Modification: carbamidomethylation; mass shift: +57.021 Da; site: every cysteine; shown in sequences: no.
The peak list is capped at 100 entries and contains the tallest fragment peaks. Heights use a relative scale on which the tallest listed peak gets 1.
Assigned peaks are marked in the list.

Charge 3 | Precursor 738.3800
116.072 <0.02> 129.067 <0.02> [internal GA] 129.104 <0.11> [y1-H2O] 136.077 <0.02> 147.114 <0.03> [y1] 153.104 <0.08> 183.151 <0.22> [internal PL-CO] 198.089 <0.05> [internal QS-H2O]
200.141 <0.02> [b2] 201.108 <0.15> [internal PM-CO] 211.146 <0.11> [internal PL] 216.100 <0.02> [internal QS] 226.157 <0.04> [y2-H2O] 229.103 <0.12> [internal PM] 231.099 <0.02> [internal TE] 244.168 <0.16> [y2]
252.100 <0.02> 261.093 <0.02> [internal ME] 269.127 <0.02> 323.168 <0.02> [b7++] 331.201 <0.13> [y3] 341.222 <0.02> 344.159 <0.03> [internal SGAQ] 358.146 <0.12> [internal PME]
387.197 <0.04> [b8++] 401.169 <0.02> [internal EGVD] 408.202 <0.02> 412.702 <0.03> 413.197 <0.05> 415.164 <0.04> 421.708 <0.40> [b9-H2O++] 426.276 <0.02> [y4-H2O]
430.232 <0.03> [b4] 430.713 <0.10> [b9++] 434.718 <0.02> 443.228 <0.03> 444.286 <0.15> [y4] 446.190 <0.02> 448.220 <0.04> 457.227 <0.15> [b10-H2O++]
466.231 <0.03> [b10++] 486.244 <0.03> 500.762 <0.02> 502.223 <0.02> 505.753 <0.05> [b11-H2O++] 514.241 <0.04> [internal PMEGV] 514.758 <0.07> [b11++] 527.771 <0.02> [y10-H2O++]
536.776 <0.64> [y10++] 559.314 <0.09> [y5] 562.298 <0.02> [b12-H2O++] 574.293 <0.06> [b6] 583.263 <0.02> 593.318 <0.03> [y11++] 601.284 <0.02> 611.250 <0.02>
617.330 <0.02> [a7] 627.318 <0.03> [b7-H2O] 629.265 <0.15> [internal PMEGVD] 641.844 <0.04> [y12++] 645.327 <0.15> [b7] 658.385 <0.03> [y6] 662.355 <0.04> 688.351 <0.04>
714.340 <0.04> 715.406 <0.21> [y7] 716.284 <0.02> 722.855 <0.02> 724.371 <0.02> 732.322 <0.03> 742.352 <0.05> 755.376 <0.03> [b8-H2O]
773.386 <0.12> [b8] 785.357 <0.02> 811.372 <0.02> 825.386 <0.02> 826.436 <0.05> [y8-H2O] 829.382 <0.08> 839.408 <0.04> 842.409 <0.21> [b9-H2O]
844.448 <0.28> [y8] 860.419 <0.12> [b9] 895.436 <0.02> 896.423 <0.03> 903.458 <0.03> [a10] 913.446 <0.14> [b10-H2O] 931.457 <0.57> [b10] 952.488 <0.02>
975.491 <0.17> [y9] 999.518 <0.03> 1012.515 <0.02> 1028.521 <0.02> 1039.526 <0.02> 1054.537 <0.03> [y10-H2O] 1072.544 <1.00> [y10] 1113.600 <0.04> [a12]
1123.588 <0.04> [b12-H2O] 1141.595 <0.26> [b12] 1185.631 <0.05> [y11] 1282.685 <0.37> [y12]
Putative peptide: KATESGAQSAPLPMEGVDISPK, probability 99%
Monoisotopic mass: 2212.1045 Da
Error: +6.1 ppm
Bonds covered: 18 of 21
From protein: Peptidyl-prolyl cis-trans isomerase FKBP4 (FKBP4, Q02790)
Residues the ladder does not order: K1-A2, T3-E4, S5-G6

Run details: The sample was taken from Homo sapiens. The fragments were produced by HCD.